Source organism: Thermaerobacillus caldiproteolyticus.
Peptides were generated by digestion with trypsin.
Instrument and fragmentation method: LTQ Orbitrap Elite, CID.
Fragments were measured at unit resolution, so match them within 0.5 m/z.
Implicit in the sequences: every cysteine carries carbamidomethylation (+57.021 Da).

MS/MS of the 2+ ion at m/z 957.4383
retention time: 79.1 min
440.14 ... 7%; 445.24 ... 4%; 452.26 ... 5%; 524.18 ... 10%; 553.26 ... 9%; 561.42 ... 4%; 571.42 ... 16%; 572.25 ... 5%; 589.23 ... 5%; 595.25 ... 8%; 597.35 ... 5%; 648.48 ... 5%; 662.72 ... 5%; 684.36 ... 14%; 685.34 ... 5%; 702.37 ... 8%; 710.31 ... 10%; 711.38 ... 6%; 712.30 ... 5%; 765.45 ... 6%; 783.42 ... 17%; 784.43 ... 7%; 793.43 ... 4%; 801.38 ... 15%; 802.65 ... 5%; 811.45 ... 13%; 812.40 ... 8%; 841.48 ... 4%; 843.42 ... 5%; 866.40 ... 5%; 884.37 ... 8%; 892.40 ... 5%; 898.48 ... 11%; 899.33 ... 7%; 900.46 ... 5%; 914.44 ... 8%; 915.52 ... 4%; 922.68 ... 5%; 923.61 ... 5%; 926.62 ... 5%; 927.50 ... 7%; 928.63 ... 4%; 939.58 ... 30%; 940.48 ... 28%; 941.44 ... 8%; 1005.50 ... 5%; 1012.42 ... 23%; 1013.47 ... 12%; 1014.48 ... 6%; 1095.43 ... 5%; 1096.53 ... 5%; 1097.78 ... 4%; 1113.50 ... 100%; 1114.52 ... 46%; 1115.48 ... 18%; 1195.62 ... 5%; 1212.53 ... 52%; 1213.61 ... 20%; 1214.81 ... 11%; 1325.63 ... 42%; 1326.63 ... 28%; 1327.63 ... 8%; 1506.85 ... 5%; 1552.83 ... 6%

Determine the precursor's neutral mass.
1912.862 Da, obtained as 2 × (m/z − 1.00728).

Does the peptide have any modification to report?
No, none.

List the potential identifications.
MTEGGILVTNSTDADMMK
Probability: 99%

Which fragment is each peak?
m/z 524.18: y4+
m/z 561.42: a6+
m/z 589.23: b6+
m/z 595.25: y5+
m/z 684.36: b7-H2O+
m/z 702.37: b7+
m/z 710.31: y6+
m/z 711.38: y6+ isotope
m/z 783.42: b8-H2O+
m/z 793.43: y7-H2O+
m/z 801.38: b8+
m/z 811.45: y7+
m/z 812.40: y7+ isotope
m/z 841.48: y16++
m/z 884.37: b9-H2O+
m/z 898.48: y8+
m/z 899.33: y8+ isotope
m/z 1012.42: y9+
m/z 1013.47: y9+ isotope
m/z 1095.43: y10-H2O+
m/z 1113.50: y10+
m/z 1114.52: y10+ isotope
m/z 1212.53: y11+
m/z 1213.61: y11+ isotope
m/z 1325.63: y12+
m/z 1326.63: y12+ isotope
m/z 1552.83: y15+

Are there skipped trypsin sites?
Zero missed sites.

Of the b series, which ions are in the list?
b6, b7 and b8.